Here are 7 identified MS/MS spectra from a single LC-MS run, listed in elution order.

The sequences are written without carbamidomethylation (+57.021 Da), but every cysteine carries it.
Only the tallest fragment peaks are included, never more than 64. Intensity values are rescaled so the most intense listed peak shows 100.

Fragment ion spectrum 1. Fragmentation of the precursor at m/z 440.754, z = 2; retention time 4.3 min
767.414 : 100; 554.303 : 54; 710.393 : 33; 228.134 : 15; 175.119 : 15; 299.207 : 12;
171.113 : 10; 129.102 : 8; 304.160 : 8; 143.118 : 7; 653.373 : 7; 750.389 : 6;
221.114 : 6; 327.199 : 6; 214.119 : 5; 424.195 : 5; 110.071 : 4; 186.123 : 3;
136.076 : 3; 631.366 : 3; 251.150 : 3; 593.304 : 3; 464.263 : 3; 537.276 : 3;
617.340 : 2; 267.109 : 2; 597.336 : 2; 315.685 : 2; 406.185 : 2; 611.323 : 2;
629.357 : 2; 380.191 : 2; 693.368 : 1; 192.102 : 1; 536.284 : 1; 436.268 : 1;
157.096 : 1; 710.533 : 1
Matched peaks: 175.12 is y1 +R, 304.16 is y2 +E, 554.30 is y4 +LH, 653.37 is y5 +V, 710.39 is y6 +G, 767.41 is y7 +G, 171.11 is b2 +LG, 228.13 is b3 +G, 327.20 is b4 +V, 424.20 is y3-NH3, 537.28 is y4-NH3, 693.37 is y6-NH3, 750.39 is y7-NH3, 143.12 is a2, 299.21 is a4, 129.10 is GV-CO internal, 157.10 is GV internal, 214.12 is GGV internal, 251.15 is LH internal, 267.11 is HE internal, 380.19 is LHE internal, 110.07 is imm H
Peptide call: LGGVLHER
Confidence: 0.99
Next best: none found

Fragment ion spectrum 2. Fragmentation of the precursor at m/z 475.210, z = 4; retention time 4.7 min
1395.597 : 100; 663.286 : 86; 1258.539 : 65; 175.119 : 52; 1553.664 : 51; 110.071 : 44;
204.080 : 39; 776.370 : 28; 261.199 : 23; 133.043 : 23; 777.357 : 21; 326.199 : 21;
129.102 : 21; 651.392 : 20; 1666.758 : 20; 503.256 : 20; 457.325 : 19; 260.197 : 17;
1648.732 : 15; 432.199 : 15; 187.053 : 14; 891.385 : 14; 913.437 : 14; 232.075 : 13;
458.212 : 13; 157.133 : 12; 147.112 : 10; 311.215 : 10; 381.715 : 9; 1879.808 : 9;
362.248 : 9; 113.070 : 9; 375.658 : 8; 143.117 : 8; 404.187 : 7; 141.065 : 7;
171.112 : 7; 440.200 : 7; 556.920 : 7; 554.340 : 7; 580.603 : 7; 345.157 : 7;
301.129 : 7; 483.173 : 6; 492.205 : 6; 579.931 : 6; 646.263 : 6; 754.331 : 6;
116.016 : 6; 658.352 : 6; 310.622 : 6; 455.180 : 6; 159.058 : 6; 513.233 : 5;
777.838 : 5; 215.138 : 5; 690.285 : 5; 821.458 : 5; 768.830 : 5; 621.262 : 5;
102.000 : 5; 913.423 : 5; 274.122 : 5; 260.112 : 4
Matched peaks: 175.12 is y1 +R, 404.19 is y3 +ND, 503.26 is y4 +V, 663.29 is y5 +C, 776.37 is y6 +I, 913.44 is y7 +H, 1258.54 is y10 +GCQ, 1553.66 is y13 +GTH, 1666.76 is y14 +L, 579.93 is y15^3 +A, 232.08 is b2 +CA, 345.16 is b3 +L, 646.26 is y5-NH3, 621.26 is y10-NH3^2, 768.83 is y13-NH3^2, 1648.73 is y14-H2O, 133.04 is a1, 204.08 is a2, 143.12 is LG-CO internal, 171.11 is LG internal, 274.12 is IC internal, 483.17 is HGCQ internal, 110.07 is imm H
Peptide call: CALGTHGCQHICVNDR
Confidence: 0.99
Next best: none found

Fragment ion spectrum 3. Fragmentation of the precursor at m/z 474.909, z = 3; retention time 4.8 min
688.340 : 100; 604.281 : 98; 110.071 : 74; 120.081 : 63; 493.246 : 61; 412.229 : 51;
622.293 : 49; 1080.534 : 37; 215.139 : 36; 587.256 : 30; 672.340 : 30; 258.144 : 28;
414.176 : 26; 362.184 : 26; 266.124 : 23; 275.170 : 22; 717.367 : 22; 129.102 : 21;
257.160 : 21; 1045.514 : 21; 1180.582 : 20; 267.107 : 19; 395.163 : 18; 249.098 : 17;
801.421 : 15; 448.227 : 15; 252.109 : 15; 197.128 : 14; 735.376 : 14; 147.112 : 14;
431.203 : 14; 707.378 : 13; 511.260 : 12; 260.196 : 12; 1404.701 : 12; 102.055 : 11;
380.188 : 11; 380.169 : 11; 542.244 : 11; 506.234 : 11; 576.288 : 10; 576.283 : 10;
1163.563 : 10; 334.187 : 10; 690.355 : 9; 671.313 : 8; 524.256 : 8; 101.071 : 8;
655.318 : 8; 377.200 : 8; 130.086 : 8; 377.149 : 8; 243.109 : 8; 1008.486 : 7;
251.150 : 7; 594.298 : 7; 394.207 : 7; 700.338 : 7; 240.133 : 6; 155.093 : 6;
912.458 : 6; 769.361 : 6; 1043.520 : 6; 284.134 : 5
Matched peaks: 147.11 is y1 +K, 275.17 is y2 +Q, 412.23 is y3 +H, 688.34 is y5 +FE, 801.42 is y6 +L, 1043.52 is y8 +NQ, 1180.58 is y9 +H, 380.19 is b3 +ELH, 622.29 is b5 +NQ, 735.38 is b6 +L, 129.10 is y1-H2O, 130.09 is y1-NH3, 257.16 is y2-H2O, 258.14 is y2-NH3, 671.31 is y5-NH3, 912.46 is y7-NH3, 1163.56 is y9-NH3, 362.18 is b3-H2O, 604.28 is b5-H2O, 717.37 is b6-H2O, 102.06 is a1, 215.14 is a2, 594.30 is a5, 707.38 is a6, 243.11 is NQ internal, 249.10 is EH-H2O internal, 251.15 is LH internal, 252.11 is HN internal, 266.12 is HQ internal, 267.11 is EH internal, 380.17 is HNQ internal, 414.18 is FEH internal, 101.07 is imm Q, 110.07 is imm H, 120.08 is imm F
Peptide call: ELHNQLFEHQK
Confidence: 0.99
Next best: none found

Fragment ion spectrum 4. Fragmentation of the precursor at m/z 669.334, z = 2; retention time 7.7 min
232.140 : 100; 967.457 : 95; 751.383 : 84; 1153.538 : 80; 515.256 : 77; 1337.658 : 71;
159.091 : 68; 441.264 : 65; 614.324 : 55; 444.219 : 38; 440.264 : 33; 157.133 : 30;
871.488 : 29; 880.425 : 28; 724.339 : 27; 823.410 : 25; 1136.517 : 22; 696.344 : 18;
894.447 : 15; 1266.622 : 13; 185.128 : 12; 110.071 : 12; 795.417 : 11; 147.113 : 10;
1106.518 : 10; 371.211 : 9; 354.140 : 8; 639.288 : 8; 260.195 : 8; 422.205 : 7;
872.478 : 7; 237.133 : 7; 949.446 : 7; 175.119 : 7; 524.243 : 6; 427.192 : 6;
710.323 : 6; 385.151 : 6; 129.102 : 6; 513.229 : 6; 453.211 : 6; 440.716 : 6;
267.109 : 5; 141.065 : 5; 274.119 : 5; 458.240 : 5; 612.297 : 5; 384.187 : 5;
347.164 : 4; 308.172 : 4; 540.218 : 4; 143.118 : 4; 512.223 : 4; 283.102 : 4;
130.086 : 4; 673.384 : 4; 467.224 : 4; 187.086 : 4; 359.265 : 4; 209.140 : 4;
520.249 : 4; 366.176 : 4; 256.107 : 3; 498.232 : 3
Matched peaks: 175.12 is y1 +R, 232.14 is y2 +G, 347.16 is y3 +D, 444.22 is y4 +P, 515.26 is y5 +A, 614.32 is y6 +V, 751.38 is y7 +H, 880.43 is y8 +E, 440.72 is y8^2, 967.46 is y9 +S, 1153.54 is y10 +W, 1266.62 is y11 +L, 185.13 is b2 +AL, 371.21 is b3 +W, 458.24 is b4 +S, 724.34 is b6 +EH, 823.41 is b7 +V, 894.45 is b8 +A, 1106.52 is b10 +PD, 427.19 is y4-NH3, 498.23 is y5-NH3, 949.45 is y9-H2O, 1136.52 is y10-NH3, 157.13 is a2, 696.34 is a6, 795.42 is a7, 1337.66 is p, 209.14 is HV-CO internal, 237.13 is HV internal, 256.11 is WS-H2O internal, 267.11 is EH internal, 274.12 is WS internal, 308.17 is HVA internal, 354.14 is SEH internal, 366.18 is EHV internal, 453.21 is SEHV internal, 540.22 is WSEH internal, 110.07 is imm H, 159.09 is imm W
Peptide call: ALWSEHVAPDGR
Confidence: 0.99
Next best: none found

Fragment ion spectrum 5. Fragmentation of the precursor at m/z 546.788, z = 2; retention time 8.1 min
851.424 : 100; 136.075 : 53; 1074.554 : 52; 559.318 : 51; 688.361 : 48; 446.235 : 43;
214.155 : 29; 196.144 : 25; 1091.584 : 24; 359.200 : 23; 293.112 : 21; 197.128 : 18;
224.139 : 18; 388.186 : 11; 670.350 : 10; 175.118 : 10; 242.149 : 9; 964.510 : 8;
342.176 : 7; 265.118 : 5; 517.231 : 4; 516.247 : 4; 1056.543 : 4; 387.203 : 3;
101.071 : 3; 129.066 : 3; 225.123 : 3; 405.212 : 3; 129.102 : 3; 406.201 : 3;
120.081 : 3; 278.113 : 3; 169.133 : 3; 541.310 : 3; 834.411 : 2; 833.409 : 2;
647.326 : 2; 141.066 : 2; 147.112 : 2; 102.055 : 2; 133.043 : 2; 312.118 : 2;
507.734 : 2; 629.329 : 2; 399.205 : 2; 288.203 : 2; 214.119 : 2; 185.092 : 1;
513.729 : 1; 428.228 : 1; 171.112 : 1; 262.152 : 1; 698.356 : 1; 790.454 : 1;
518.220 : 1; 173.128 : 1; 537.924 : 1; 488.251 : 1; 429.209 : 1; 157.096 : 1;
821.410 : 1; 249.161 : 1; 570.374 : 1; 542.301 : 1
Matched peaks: 175.12 is y1 +R, 262.15 is y2 +S, 359.20 is y3 +P, 446.24 is y4 +S, 559.32 is y5 +L, 688.36 is y6 +E, 851.42 is y7 +Y, 964.51 is y8 +L, 242.15 is b2 +QL, 405.21 is b3 +Y, 342.18 is y3-NH3, 428.23 is y4-H2O, 429.21 is y4-NH3, 541.31 is y5-H2O, 670.35 is y6-H2O, 833.41 is y7-H2O, 224.14 is b2-H2O, 225.12 is b2-NH3, 387.20 is b3-H2O, 388.19 is b3-NH3, 516.25 is b4-H2O, 517.23 is b4-NH3, 629.33 is b5-H2O, 101.07 is a1, 214.16 is a2, 157.10 is SP-CO internal, 185.09 is SP internal, 265.12 is YE-CO internal, 293.11 is YE internal, 102.06 is imm E, 136.08 is imm Y, 834.41 is y7-H2O 13C
Peptide call: QLYELSPSR
Confidence: 0.99
Next best: none found

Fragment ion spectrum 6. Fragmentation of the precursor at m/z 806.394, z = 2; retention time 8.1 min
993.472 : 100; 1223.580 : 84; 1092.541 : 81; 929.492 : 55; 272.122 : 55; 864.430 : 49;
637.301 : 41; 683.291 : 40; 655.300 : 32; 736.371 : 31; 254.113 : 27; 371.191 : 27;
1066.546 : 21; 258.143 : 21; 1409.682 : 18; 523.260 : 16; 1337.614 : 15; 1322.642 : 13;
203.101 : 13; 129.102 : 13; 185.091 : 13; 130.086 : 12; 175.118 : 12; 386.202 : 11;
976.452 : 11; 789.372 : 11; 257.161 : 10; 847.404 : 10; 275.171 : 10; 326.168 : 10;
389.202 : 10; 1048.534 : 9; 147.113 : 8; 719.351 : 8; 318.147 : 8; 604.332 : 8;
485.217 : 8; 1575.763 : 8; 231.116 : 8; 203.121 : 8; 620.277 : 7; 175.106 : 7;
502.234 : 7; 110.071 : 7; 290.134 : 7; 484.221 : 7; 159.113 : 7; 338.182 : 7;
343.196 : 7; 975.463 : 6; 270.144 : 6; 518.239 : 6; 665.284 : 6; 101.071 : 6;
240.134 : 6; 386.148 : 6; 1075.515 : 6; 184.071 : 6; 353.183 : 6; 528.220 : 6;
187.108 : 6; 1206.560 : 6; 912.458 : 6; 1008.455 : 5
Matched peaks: 147.11 is y1 +K, 275.17 is y2 +Q, 604.33 is y5 +SLE, 719.35 is y6 +D, 929.49 is y8 +PL, 1066.55 is y9 +H, 683.29 is b7, 1008.46 is b10 +PLD, 1337.61 is b13 +SLE, 129.10 is y1-H2O, 130.09 is y1-NH3, 257.16 is y2-H2O, 258.14 is y2-NH3, 386.20 is y3-H2O, 912.46 is y8-NH3, 1048.53 is y9-H2O, 1322.64 is y11-NH3, 184.07 is b3-H2O, 528.22 is b6-H2O, 665.28 is b7-H2O, 655.30 is a7, 326.17 is PLD internal, 353.18 is LEQ-H2O internal, 371.19 is LEQ internal, 101.07 is imm Q, 110.07 is imm H
Peptide call: GSGACLHPLDSLEQK
Confidence: 0.90
Next best: none found

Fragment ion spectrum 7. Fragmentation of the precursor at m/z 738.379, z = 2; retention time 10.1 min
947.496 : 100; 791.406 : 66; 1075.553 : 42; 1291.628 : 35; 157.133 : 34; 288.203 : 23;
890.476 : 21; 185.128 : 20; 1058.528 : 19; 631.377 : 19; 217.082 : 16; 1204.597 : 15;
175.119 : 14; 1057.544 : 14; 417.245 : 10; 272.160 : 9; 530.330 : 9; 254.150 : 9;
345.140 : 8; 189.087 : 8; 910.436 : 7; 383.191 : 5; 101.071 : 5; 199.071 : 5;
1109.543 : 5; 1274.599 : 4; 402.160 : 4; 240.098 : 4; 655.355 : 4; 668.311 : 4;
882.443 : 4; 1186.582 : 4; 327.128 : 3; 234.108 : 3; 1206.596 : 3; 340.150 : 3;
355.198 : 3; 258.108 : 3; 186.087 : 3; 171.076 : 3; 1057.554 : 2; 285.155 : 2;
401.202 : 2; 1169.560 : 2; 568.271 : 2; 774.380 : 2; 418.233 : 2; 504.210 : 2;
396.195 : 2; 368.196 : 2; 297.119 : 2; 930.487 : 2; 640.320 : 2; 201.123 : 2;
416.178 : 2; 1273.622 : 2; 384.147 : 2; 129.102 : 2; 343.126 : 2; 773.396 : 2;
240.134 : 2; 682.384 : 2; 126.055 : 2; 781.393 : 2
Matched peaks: 175.12 is y1 +R, 288.20 is y2 +I, 417.25 is y3 +E, 530.33 is y4 +L, 631.38 is y5 +T, 791.41 is y6 +C, 890.48 is y7 +V, 947.50 is y8 +G, 1075.55 is y9 +Q, 1204.60 is y10 +E, 1291.63 is y11 +S, 185.13 is b2 +AL, 272.16 is b3 +S, 401.20 is b4 +E, 773.40 is y6-H2O, 774.38 is y6-NH3, 1057.54 is y9-H2O, 1058.53 is y9-NH3, 1186.58 is y10-H2O, 1273.62 is y11-H2O, 1274.60 is y11-NH3, 254.15 is b3-H2O, 383.19 is b4-H2O, 568.27 is b6-H2O, 157.13 is a2, 186.09 is QG internal, 189.09 is SE-CO internal, 199.07 is SE-H2O internal, 201.12 is LS internal, 217.08 is SE internal, 240.10 is EQ-H2O internal, 258.11 is EQ internal, 285.16 is QGV internal, 327.13 is SEQ-H2O internal, 345.14 is SEQ internal, 402.16 is SEQG internal, 504.21 is CTLE internal, 101.07 is imm Q
Peptide call: ALSEQGVCTLEIR
Confidence: 0.99
Next best: none found

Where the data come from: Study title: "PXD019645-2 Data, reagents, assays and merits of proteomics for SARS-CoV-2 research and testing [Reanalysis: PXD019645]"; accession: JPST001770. The peptides result from digestion with trypsin. Acquired on Orbitrap Fusion Lumos.